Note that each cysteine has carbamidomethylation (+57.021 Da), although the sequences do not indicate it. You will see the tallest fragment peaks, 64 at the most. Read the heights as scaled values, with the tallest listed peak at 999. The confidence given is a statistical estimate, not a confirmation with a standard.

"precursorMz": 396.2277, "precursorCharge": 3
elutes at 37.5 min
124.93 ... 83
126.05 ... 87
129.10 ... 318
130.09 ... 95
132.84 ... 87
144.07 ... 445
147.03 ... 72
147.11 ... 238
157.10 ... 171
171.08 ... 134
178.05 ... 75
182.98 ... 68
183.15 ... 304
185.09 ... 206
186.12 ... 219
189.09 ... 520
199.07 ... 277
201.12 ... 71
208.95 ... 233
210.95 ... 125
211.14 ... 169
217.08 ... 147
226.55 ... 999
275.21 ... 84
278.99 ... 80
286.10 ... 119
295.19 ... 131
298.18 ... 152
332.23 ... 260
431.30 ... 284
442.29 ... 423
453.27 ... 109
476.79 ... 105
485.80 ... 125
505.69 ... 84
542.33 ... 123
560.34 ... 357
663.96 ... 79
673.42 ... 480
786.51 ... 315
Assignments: 147.11 y1 | 275.21 y2 | 332.23 y3 | 431.30 y4 | 560.34 y5 | 673.42 y6 | 786.51 y7 | 442.29 y8++ | 295.19 y8+++ | 485.80 y9++ | 217.08 b2 | 129.10 y1-H2O | 130.09 y1-NH3 | 542.33 y5-H2O | 476.79 y9-H2O++ | 199.07 b2-H2O | 286.10 b3-H2O | 189.09 a2 | 157.10 internal VG | 183.15 internal PL-CO | 185.09 internal SP | 186.12 internal GK | 211.14 internal PL | 298.18 internal SPL | 453.27 internal PLLE
First choice: DTSPLLEVGKK
Posterior probability: 99%
Close rivals: none in contention
Modified residues: none; Monoisotopic mass: 1185.6605 Da; Precursor error: +0.6 ppm; Matched intensity: 68%; Source protein: Ig-like domain-containing protein (SAMN02745226_01889, A0A1M7TDV6); Order not shown by the fragments: D1-T2

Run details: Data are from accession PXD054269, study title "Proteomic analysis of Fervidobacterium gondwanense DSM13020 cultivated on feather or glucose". Sample source (organism): Fervidobacterium gondwanense DSM 13020. Proteins extracted by bead-beating, short SDS-PAGE migration, single band excised, cysteine alkylation, trypsin digestion; peptides analysed on Orbitrap Exploris 480 in data-dependent mode; spectral counting quantification. Conditions of this sample: strain: DSM 13020; genome: CP126501. Enzyme: trypsin. Mass spectrometer: Orbitrap Exploris 480.